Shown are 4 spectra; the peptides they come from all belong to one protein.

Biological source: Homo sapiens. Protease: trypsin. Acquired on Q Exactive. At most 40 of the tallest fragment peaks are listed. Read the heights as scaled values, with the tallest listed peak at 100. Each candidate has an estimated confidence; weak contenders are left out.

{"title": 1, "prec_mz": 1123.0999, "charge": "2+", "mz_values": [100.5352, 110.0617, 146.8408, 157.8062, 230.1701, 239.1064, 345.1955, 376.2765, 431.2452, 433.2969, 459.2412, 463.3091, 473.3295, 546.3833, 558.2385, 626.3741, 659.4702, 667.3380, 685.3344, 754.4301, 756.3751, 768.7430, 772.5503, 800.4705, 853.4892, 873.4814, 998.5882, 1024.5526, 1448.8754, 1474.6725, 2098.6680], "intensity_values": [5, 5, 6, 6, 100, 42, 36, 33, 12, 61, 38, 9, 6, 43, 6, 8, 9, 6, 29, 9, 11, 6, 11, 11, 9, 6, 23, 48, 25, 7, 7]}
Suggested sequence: (tmt)-DNPEATQQMNDLIIGK(tmt), 99%
Fragment assignments:
230.17: whole tag
345.20: b1
376.28: y1
431.25: a2
433.30: y2
459.24: b2
546.38: y3
659.47: y4
685.33: b4
756.38: b5
772.55: y5

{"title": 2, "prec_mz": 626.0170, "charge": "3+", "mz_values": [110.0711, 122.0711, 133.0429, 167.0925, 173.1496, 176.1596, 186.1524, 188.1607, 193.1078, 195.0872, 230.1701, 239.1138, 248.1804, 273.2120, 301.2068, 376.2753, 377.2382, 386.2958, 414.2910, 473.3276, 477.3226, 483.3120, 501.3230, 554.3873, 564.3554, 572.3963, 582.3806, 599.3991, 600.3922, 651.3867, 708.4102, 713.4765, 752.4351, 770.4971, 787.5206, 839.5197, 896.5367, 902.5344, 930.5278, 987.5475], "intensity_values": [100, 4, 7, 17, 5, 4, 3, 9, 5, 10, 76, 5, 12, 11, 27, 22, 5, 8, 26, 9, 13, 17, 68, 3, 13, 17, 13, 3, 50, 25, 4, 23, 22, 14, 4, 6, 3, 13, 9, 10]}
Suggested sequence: (tmt)-ALSVLGC(cam)GHTSSTK(tmt), 99%
Fragment assignments:
110.07: imm. H
133.04: imm. C(cam)
167.09: GH-CO internal
195.09: GH internal
230.17: whole tag
239.11: HT internal
273.21: a1
301.21: b1
376.28: y1
386.30: a2
414.29: b2
473.33: a3
477.32: y2
483.31: b3-H2O
501.32: b3
564.36: y3
572.40: a4
582.38: b4-H2O
600.39: b4
651.39: y4
713.48: b5
752.44: y5
770.50: b6
902.53: a7
930.53: b7
987.55: b8

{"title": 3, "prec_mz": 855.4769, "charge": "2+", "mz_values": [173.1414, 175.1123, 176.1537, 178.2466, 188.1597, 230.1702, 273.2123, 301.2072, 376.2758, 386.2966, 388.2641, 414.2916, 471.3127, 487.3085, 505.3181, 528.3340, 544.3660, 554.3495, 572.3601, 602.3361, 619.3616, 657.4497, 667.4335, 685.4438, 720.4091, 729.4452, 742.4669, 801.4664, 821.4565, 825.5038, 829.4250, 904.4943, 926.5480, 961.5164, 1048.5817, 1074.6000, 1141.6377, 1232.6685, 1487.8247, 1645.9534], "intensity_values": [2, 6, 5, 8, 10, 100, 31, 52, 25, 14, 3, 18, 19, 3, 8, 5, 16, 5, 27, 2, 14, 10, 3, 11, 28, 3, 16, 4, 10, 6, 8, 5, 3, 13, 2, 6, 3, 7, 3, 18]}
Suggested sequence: (tmt)-ALGTLGM(ox)TTNEK(tmt), 99%
Fragment assignments:
230.17: whole tag
273.21: a1
301.21: b1
376.28: y1
386.30: a2
414.29: b2
471.31: b3
487.31: y2-H2O
505.32: y2
544.37: a4
554.35: b4-H2O
572.36: b4
602.34: y3-NH3
619.36: y3
657.45: a5
667.43: b5-H2O
685.44: b5
720.41: y4
742.47: b6
821.46: y5
825.50: b7-CH4SO
904.49: y6-CH4SO
926.55: b8-CH4SO
961.52: y7-CH4SO
1074.60: y8-CH4SO
1141.64: b10-CH4SO
1232.67: y10-CH4SO

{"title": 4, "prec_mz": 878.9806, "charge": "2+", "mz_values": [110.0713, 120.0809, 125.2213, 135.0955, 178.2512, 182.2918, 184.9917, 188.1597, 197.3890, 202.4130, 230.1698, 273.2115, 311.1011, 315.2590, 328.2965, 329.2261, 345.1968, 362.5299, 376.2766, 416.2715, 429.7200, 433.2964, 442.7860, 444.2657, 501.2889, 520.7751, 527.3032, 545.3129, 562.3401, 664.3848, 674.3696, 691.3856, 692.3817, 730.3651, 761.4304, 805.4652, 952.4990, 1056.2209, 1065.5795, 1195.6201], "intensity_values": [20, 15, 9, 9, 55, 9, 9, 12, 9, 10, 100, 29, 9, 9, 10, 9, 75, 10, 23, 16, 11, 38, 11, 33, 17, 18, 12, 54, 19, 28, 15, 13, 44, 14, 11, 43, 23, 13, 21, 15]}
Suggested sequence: (tmt)-DVTFLFNEEGK(tmt), 99%
Fragment assignments:
120.08: imm. F
230.17: whole tag
345.20: b1
376.28: y1
416.27: a2
433.30: y2
444.27: b2
527.30: b3-H2O
545.31: b3
562.34: y3
664.38: a4
674.37: b4-H2O
691.39: y4
692.38: b4
805.47: b5
952.50: y6
1065.58: y7
1195.62: b8

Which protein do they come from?
E3 ubiquitin-protein ligase UBR4 (UBR4, Q5T4S7).